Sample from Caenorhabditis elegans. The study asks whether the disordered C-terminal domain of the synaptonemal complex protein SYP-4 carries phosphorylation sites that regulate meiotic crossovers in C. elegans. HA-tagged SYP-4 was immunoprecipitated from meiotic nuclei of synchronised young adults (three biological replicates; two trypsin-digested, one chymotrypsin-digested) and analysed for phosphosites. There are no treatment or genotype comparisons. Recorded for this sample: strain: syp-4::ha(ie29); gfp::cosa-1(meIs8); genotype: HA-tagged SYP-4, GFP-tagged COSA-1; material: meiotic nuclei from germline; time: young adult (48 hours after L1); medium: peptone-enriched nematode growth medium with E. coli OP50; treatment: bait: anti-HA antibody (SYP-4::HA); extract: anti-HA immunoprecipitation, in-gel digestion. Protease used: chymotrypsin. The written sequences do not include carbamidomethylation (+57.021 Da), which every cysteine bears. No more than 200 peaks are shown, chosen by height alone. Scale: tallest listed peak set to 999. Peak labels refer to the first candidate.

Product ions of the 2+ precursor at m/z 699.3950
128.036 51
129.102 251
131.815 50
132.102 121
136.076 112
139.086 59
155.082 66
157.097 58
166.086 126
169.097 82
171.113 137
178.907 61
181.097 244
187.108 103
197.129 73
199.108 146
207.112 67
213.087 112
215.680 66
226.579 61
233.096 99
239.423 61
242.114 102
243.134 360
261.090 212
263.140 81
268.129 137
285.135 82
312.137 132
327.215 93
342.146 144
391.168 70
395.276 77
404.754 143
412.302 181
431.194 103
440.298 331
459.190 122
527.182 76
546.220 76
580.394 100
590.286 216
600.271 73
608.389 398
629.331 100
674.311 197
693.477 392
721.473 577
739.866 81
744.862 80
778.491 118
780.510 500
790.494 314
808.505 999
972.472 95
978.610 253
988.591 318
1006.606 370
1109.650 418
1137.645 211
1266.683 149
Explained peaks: 132.102 (y1 +L), 590.286 (y5), 327.215 (b3 +RVA), 440.298 (b4 +L), 608.389 (b6 +PA), 721.473 (b7 +L), 808.505 (b8 +S), 404.754 (b8^2), 1006.606 (b10 +PT), 1137.645 (b11 +M), 1266.683 (b12 +E), 243.134 (y2-H2O), 790.494 (b8-H2O), 988.591 (b10-H2O), 412.302 (a4), 580.394 (a6), 693.477 (a7), 780.510 (a8), 978.610 (a10), 1109.650 (a11), 169.097 (int PA), 171.113 (int VA), 181.097 (int PT-H2O), 199.108 (int PT), 233.096 (int TM), 261.090 (int ME), 459.190 (int PTME)
Best match: RVALPALSPTMEL (0.99)
Modifications: none
Calculated monoisotopic mass: 1396.7748 Da
Cleavages seen: 8 of 12
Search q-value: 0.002
Source protein: Dihydrolipoyllysine-residue acetyltransferase component of pyruvate dehydrogenase complex, mitochondrial (dlat-1, Q19749)
Specificity: one end was not made by the enzyme
Residues whose order the peaks leave open: R1-A3, P5-A6, P9-T10